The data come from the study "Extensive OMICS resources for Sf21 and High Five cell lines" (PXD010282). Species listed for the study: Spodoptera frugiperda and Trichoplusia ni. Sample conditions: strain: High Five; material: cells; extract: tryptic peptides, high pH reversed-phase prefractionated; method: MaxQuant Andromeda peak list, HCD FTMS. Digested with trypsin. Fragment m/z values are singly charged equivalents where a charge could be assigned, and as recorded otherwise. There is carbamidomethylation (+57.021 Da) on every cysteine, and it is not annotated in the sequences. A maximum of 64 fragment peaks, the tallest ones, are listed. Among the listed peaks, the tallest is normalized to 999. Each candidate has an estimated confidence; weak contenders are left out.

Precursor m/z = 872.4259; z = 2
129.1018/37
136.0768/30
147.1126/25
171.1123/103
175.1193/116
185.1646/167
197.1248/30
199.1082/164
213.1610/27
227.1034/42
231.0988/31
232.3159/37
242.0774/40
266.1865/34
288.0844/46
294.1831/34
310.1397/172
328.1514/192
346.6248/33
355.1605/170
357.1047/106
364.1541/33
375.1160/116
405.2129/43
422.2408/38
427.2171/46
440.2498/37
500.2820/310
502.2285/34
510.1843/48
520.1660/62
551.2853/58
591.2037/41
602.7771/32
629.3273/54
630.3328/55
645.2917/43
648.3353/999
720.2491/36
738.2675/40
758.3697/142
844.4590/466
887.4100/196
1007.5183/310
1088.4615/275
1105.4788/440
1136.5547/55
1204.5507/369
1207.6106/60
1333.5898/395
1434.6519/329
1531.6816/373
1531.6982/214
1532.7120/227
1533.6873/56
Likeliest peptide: LVPTEVW[Dioxidation]EEEPVER
Assignment confidence: 0.90
Theoretical neutral mass: 1742.8363 Da
Fragment annotation:
- 175.1193: y1
- 185.1646: a2
- 213.1610: b2
- 310.1397: internal-PTE-H2O
- 328.1514: internal-PTE
- 427.2171: internal-VPTE
- 500.2820: y4
- 602.7771: y9 2+
- 629.3273: y5
- 645.2917: internal-PTEVW[Dioxidation]
- 758.3697: y6
- 887.4100: y7
- 1088.4615: y8-NH3
- 1105.4788: y8
- 1204.5507: y9
- 1333.5898: y10
- 1434.6519: y11
- 1531.6982: y12
- 1532.7120: y12 isotope